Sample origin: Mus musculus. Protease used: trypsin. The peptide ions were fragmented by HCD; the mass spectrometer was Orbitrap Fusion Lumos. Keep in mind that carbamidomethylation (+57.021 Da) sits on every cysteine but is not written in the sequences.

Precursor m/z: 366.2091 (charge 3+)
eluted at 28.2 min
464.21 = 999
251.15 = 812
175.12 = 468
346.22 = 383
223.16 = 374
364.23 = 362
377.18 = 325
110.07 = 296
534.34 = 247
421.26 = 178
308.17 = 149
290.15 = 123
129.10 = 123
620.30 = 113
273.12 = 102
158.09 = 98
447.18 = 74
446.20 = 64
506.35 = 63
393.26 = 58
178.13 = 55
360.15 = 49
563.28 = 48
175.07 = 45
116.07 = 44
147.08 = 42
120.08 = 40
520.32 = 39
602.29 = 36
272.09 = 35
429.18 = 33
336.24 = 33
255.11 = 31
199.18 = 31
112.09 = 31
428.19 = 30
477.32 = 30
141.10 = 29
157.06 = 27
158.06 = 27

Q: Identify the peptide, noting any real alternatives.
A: HLIIGVSSDR - 99%

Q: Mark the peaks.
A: 175.12 = y1 | 290.15 = y2 | 377.18 = y3 | 464.21 = y4 | 563.28 = y5 | 620.30 = y6 | 251.15 = b2 | 364.23 = b3 | 477.32 = b4 | 534.34 = b5 | 158.09 = y1-NH3 | 273.12 = y2-NH3 | 360.15 = y3-NH3 | 446.20 = y4-H2O | 447.18 = y4-NH3 | 602.29 = y6-H2O | 346.22 = b3-H2O | 223.16 = a2 | 336.24 = a3 | 506.35 = a5 | 147.08 = int SS-CO | 157.06 = int SS-H2O | 175.07 = int SS | 110.07 = immonium H | 112.09 = immonium R-NH3